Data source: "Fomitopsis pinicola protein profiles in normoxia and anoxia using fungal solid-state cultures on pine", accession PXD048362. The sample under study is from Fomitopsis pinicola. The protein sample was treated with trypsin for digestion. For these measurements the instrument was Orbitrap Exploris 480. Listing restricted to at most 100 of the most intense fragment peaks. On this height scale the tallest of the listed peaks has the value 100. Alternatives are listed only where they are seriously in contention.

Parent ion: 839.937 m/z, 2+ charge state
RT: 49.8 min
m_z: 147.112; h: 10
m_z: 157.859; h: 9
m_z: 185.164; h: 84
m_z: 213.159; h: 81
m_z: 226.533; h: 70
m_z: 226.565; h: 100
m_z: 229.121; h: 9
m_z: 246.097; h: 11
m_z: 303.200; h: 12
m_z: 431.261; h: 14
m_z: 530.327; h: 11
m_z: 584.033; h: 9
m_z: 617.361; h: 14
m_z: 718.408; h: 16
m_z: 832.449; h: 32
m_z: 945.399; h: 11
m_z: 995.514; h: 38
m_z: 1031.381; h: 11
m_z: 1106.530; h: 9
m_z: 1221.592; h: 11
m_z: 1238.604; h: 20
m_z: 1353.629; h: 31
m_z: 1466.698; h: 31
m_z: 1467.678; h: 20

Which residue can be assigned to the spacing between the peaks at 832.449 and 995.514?
A difference of 163.065 is observed; it matches tyrosine (Y), residue mass 163.063.

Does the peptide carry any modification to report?
No, nothing to report.

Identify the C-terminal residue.
Residue: lysine (K).

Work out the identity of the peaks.
y1 147.11; y3 303.20; y4 431.26; y5 530.33; y6 617.36; y7 718.41; y8 832.45; y9 995.51; y11 1238.60; y12 1353.63; y13 1466.70; b2 213.16; a2 185.16

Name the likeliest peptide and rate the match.
1. IVIDDQYNTSVQGVK (99%)

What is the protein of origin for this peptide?
Dihydrolipoyl dehydrogenase (DAEQUDRAFT_730532, A0A165MVT1, Daedalea quercina), residues 333 to 347; the same sequence is also encoded elsewhere (other genes: 1).

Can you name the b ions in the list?
b2.

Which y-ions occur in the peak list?
y1, y3, y4, y5, y6, y7, y8, y9, y11, y12 and y13.